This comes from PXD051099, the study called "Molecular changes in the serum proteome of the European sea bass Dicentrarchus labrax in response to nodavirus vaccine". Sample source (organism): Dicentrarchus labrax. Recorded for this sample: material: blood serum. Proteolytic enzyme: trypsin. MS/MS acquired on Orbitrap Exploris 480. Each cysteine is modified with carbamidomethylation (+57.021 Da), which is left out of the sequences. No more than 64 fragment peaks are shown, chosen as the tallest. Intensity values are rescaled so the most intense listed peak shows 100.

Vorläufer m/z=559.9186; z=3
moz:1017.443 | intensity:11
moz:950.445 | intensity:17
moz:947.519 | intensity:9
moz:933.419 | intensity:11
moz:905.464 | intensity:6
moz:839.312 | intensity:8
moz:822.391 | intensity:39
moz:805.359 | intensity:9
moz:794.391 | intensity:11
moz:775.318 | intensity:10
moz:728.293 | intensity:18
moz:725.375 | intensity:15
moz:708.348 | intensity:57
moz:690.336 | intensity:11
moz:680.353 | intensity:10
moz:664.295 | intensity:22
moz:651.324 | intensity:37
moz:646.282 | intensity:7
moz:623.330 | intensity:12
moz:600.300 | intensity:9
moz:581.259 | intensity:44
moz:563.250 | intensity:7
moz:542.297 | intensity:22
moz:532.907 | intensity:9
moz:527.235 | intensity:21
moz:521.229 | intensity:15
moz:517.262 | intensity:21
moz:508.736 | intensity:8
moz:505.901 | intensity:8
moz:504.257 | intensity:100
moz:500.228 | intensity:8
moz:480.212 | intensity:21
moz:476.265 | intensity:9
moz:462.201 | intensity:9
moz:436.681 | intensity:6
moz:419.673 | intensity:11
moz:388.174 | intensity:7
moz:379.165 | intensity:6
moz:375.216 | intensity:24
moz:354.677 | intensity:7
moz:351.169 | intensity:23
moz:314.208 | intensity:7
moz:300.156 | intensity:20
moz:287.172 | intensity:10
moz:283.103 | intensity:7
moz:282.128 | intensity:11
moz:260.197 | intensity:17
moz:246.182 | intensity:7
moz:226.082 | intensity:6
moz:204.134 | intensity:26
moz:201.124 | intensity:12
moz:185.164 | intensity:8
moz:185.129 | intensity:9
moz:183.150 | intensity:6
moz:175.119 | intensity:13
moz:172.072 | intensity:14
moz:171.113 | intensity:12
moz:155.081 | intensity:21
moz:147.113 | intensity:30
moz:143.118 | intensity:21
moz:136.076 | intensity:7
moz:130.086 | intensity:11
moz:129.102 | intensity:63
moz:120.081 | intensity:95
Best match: RFAEFGNQM(ox)TEM(ox)GK
How sure: 99%
PTMs: oxidation on M9 and oxidation on M12 | Molecular formula: C70H108N20O24S2 | Calculated monoisotopic mass: 1676.7287 Da | Precursor mass error: +3.2 ppm | Matched intensity: 69% | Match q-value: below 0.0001 | From protein: Apolipoprotein C-I (apoc1, A0A8P4K6A5) | Position in protein: 28-41
Assignments:
504.257	b_4
120.081	imm F
129.102	y_1-H2O
708.348	b_6
581.259	y_5
822.391	b_7
651.324	b_5
147.113	y_1
204.134	y_2
375.216	b_3
351.169	y_3
664.295	b_11^2+
517.262	y_5-CH4SO
480.212	y_4
728.293	y_6
950.445	b_8
172.072	internal GN
623.330	a_5
282.128	y_5-H2O^2+
794.391	a_7
933.419	b_8-NH3
690.336	b_6-H2O
419.673	y_7-H2O^2+
130.086	y_1-NH3
287.172	y_3-CH4SO
680.353	a_6
805.359	b_7-NH3
462.201	y_4-H2O
476.265	a_4
563.250	y_5-H2O
354.677	b_6^2+